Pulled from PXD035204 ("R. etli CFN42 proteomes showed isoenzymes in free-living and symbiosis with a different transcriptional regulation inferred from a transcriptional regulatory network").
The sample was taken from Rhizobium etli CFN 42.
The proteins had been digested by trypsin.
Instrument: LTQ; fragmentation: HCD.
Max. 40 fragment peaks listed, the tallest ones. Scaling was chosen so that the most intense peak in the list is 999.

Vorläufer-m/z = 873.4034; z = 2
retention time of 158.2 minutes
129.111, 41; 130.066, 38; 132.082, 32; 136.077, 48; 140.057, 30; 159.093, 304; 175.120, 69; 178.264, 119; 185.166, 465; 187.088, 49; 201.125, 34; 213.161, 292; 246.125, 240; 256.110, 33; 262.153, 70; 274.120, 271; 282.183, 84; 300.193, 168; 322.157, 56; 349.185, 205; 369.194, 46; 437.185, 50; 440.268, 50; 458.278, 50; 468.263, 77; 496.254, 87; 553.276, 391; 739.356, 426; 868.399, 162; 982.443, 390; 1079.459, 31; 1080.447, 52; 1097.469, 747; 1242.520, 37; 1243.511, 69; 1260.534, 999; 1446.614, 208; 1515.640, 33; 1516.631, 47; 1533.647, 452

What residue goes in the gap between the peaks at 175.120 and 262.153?
The interval measures 87.033 and matches serine (S), residue mass 87.032.

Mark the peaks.
immonium Y (136.077) | immonium W (159.093) | y1 (175.120) | a2 (185.166) | internal-LS (201.125) | b2 (213.161) | internal-SW-28 (246.125) | internal-SW-18 (256.110) | y2 (262.153) | internal-SW (274.120) | b3-18 (282.183) | b3 (300.193) | y3 (349.185) | internal-SWY (437.185) | b4-18 (468.263) | y4 (496.254) | y5 (553.276) | y6 (739.356) | y7 (868.399) | y8 (982.443) | y9-18 (1079.459) | y9-17 (1080.447) | y9 (1097.469) | y10-18 (1242.520) | y10-17 (1243.511) | y10 (1260.534) | y11 (1446.614) | y12-18 (1515.640) | y12-17 (1516.631) | y12 (1533.647)

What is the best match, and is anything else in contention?
VLSWYDNEWGFSSR
Match confidence: 99%
Also possible: -